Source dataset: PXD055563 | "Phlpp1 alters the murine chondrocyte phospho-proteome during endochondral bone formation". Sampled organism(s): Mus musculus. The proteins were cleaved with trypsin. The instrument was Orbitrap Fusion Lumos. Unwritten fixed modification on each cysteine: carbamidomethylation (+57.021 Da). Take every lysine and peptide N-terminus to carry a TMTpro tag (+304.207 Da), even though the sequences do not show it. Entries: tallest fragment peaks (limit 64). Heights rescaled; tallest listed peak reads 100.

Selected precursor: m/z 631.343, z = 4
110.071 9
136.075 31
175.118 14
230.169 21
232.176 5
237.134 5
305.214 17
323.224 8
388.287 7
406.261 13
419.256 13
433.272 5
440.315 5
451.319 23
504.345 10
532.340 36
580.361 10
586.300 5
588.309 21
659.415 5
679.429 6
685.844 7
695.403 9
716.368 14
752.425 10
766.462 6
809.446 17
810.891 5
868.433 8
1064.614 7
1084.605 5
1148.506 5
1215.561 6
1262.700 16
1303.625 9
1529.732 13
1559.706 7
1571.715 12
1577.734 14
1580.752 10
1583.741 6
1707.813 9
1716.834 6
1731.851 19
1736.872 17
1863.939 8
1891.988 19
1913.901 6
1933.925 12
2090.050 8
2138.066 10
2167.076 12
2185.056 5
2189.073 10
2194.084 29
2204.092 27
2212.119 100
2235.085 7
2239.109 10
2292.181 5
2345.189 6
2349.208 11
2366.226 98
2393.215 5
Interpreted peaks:
| m/z | ion |
|---|---|
| 305.214 | tag ion |
| 406.261 | b1 |
| 451.319 | y1 |
| 580.361 | y2 |
| 586.300 | b12³⁺ |
| 659.415 | b3 |
| 679.429 | y3 |
| 766.462 | y4 |
| 1303.625 | b8 |
| 1529.732 | b10-NH3 |
| 1863.939 | y13 |
Sequence: TPRPECEESRPLSVEK 0.90
Mods: only the fixed ones
Elemental formula: C95[13C]14H182N26[15N]4O35S
Calculated mass: 2521.3456 Da
Cleavages seen: 7 of 15
Taxon: Mus musculus
Precursor neutral mass: 2521.343 Da
Residues whose order the peaks leave open: P2-R3, P4-E8, S9-L12